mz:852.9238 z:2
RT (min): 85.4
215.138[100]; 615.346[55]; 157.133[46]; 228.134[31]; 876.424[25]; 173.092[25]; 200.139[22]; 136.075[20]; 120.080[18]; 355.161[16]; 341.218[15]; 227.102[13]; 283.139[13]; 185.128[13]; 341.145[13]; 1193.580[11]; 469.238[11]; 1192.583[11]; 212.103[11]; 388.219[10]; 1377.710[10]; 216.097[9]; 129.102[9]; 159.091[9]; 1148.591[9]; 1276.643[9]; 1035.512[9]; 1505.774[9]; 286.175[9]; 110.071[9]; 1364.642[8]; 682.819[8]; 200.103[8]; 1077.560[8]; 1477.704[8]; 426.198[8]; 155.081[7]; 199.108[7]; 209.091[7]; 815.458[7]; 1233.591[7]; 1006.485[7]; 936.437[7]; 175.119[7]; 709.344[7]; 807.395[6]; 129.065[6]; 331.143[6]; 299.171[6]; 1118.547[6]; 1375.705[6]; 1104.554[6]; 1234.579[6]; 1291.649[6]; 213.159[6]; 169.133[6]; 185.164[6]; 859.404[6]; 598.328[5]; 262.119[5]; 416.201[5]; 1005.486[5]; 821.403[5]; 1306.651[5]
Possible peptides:
- [Carbamidomethyl]-AVLMDLEPGTMDSLR - possible
- [Carbamidomethyl]-AVLMDLEPGTMDSIR - possible
Observed mass: 1703.833 Da
Fragment annotation, assuming the first:
b1	129.065
y1	175.119
a2	200.139
b2	228.134
b3	341.218
y12++	682.819
y8-NH3	859.404
y8	876.424
y9	1005.486
y9 isotope	1006.485
y10	1118.547
y11	1233.591
y12	1364.642
y13	1477.704

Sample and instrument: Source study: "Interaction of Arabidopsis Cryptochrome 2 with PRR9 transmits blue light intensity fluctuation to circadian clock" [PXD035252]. Organism of origin: Arabidopsis thaliana. Recorded for this sample: genotype: PRR9:PRR9-GFP transgenic; material: seedlings; treatment: blue light 40 µmol m-2 s-1; time: 5 h blue light from ZT0 (ZT5); medium: MS medium with 3% sucrose; extract: GFP-Trap immunoprecipitation of PRR9-GFP, on-bead trypsin digest. Enzyme used for proteolysis: trypsin. Acquisition details: instrument Orbitrap Fusion Lumos, fragmentation HCD.